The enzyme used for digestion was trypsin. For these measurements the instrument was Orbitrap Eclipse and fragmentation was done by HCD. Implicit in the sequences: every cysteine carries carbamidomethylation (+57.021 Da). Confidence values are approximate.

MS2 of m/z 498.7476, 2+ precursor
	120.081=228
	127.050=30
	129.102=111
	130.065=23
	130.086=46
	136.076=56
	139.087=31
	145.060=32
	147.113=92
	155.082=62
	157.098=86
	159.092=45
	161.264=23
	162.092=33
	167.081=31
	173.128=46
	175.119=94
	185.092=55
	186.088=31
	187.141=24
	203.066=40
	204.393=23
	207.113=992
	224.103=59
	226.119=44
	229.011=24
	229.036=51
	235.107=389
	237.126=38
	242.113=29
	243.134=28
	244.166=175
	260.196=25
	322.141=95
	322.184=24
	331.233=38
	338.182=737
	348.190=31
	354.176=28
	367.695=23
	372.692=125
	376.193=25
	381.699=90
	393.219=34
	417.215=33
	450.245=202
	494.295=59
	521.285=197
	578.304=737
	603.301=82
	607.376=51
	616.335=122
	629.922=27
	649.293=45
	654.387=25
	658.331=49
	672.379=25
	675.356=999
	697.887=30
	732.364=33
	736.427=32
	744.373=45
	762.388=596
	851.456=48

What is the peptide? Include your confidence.
SFSPGAGAFR
Est. probability: 99%

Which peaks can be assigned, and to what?
- 120.081: immonium F
- 155.082: int(PG)
- 157.098: int(SP-CO)
- 167.081: int(SP-H2O)
- 175.119: y1
- 185.092: int(SP)
- 186.088: int(GAG)
- 207.113: a2
- 224.103: int(SPG-H2O)
- 226.119: int(PGA)
- 235.107: b2
- 242.113: int(SPG)
- 322.141: b3
- 322.184: y2
- 338.182: y7++
- 354.176: int(PGAGA)
- 372.692: y8-H2O++
- 376.193: y3-NH3
- 381.699: y8++
- 393.219: y3
- 450.245: y4
- 521.285: y5
- 578.304: y6
- 658.331: y7-NH3
- 675.356: y7
- 744.373: y8-H2O
- 762.388: y8

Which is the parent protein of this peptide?
DnaJ homolog subfamily B member 2 (DNAJB2, P25686), residues 156 to 165.

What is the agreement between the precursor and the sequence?
The error is -1.8 ppm relative to the theoretical m/z of 498.7485.

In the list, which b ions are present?
b2 and b3.